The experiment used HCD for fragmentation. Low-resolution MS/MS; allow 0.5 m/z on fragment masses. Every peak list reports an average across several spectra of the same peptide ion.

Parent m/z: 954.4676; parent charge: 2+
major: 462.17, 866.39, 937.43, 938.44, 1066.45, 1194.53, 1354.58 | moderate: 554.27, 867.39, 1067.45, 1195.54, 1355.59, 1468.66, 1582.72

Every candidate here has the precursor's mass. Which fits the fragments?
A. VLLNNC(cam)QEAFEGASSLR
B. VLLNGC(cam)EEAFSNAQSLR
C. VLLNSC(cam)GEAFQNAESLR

Answer: A

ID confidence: 0.99
Peak annotations: y9 (937.43), y8 (866.39), y10 (1066.45), y11 (1194.53), y12 (1354.58), y9 isotope (938.44), y4 (462.17), y11 isotope (1195.54), y8 isotope (867.39), y10 isotope (1067.45), y13 (1468.66), y12 isotope (1355.59), y14 (1582.72), b5 (554.27)